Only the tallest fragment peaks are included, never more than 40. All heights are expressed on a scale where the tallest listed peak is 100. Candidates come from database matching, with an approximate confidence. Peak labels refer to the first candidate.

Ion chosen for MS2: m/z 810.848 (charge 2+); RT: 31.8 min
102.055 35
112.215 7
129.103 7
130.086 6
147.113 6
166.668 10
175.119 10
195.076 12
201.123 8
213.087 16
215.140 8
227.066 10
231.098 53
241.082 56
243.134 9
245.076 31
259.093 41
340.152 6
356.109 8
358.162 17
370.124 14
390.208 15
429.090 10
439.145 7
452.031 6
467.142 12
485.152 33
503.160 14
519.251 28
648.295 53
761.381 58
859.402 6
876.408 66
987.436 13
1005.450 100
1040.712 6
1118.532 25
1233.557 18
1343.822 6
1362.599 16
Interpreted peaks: y1 175.119, y3 390.208, y4 519.251, y5 648.295, y6 761.381, y7 876.408, y8 1005.450, y9 1118.532, y10 1233.557, y11 1362.599, b2 259.093, b4 503.160, y8-H2O 987.436, b2-H2O 241.082, b3-H2O 370.124, b4-H2O 485.152, a1 102.055, a2 231.098, internal-IE-CO 215.140, internal-ED-H2O 227.066, internal-IE 243.134, internal-ED 245.076, internal-EDI-H2O 340.152, internal-EDI 358.162
Best candidate: EEEDIEDIEENTR (99%)
Monoisotopic mass: 1619.6799 Da; Bond coverage: 10 of 12; Observed mass: 1619.681 Da; Order taken from the database: N11-T12

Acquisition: Material from Homo sapiens was analysed. Conditions of this sample: clinical group: histologically normal; time: adult; material: adrenal gland; extract: basic reversed-phase peptide fractionation; method: basic reversed-phase fractionation, LTQ Orbitrap Velos; fraction: 13. Peptides were produced with trypsin as the protease. Note that fragmentation was by HCD.